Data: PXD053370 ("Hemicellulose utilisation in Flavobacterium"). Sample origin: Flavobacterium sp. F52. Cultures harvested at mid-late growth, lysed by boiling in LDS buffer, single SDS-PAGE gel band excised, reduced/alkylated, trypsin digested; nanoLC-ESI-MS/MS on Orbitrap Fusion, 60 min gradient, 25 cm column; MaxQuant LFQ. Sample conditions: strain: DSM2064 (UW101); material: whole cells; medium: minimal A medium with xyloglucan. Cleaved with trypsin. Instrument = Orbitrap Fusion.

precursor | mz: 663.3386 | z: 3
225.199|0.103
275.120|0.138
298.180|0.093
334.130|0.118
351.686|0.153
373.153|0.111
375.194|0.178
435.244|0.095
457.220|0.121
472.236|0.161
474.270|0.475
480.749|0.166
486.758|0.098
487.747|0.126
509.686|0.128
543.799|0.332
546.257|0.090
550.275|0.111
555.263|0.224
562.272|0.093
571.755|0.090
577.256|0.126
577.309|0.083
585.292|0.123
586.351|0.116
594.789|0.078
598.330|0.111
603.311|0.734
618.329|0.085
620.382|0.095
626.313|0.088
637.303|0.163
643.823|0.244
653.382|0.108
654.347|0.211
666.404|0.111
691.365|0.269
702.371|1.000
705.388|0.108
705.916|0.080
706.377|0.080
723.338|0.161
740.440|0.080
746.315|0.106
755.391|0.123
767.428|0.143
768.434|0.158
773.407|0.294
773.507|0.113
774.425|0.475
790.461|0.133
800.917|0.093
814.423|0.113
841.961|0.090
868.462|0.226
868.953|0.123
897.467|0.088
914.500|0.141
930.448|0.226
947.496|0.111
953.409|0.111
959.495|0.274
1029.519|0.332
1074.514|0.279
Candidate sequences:
1) VPTELNLFDWAVEVAER [high]
Error: -5.6 ppm | Share of listed intensity explained: 42% | Cleavages seen: 10 of 16 | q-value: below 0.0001 | Measured neutral mass: 1986.994 Da
Peak labels:
375.194: y3
474.270: y4
603.311: y5
702.371: y6
351.686: y6++
773.407: y7
959.495: y8
1074.514: y9
298.180: b3
654.347: b6
767.428: b7
914.500: b8
1029.519: b9
585.292: y5-H2O
755.391: y7-H2O
897.467: b8-NH3
373.153: internal-DWA